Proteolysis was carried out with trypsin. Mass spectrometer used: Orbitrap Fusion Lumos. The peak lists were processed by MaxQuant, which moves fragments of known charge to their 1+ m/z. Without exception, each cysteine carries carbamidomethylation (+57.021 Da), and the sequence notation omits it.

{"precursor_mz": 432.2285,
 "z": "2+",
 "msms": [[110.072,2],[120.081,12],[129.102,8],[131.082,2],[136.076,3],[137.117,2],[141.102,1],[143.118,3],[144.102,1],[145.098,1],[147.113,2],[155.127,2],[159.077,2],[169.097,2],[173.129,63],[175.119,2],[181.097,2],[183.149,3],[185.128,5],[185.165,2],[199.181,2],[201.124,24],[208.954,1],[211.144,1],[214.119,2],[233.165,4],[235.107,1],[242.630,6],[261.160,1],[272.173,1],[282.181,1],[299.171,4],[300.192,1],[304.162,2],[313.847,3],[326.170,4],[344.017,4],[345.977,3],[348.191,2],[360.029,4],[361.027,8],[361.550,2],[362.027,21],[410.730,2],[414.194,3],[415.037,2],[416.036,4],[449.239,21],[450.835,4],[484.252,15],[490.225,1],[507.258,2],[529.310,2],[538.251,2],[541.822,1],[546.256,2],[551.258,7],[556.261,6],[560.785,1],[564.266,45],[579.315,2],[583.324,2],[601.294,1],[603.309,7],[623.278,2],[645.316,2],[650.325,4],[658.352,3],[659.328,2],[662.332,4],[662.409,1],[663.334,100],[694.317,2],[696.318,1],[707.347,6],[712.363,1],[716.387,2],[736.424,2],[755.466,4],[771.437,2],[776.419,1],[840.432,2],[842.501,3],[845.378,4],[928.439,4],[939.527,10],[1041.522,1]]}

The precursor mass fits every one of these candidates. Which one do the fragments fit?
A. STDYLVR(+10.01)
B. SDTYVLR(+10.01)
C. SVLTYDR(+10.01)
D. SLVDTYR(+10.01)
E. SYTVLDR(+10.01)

D, which is SLVDTYR(+10.01). b and y ions matched in the spectrum: 2 for A, 2 for B, 4 for C, 8 for D and 2 for E.

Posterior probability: 99%
Annotation: 185.13: y1, 348.19: y2, 449.24: y3, 564.27: y4, 663.33: y5, 776.42: y6, 201.12: b2, 300.19: b3, 546.26: y4-18, 282.18: b3-18, 173.13: a2, 136.08: imm. Y